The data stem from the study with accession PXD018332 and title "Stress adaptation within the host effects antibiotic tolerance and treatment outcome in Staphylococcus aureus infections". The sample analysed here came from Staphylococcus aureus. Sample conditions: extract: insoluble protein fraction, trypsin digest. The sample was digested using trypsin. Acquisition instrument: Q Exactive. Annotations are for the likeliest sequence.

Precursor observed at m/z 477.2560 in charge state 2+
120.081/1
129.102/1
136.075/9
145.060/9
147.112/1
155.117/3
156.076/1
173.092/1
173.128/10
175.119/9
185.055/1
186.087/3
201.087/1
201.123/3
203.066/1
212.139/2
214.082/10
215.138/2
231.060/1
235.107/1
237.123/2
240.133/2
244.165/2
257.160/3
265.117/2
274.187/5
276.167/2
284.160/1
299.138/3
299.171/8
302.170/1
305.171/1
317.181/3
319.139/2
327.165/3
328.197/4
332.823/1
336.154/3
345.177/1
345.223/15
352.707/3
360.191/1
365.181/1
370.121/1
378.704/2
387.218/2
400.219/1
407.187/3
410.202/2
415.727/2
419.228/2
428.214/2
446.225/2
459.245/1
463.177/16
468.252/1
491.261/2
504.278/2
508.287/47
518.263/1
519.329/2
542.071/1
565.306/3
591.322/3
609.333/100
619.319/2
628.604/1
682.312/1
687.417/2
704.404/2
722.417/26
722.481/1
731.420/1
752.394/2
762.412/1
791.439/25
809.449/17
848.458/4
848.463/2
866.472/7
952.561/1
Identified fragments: 175.119 [y1], 274.187 [y2], 345.223 [y3], 508.287 [y4], 609.333 [y5], 305.171 [y5^2+], 722.417 [y6], 809.449 [y7], 866.472 [y8], 145.060 [b2], 345.177 [b4], 446.225 [b5], 257.160 [y2-NH3], 328.197 [y3-NH3], 491.261 [y4-NH3], 591.322 [y5-H2O], 704.404 [y6-H2O], 352.707 [y6-H2O^2+], 791.439 [y7-H2O], 848.463 [y8-H2O], 214.082 [b3-H2O], 327.165 [b4-H2O], 428.214 [b5-H2O], 317.181 [a4], 468.252 [p-H2O^2+], 173.128 [SL-CO internal], 201.123 [SL internal], 215.138 [LT internal], 235.107 [YA internal], 237.123 [TY-CO internal], 265.117 [TY internal], 284.160 [SLT-H2O internal], 302.170 [SLT internal], 336.154 [TYA internal], 136.075 [Imm-Y]
Sequence: SGSLTYAVR 99%
Modified residues: none
Precursor mass error: -0.4 ppm
Backbone bonds with an ion: 8 of 8
Species: Staphylococcus aureus
Residues whose order the peaks leave open: none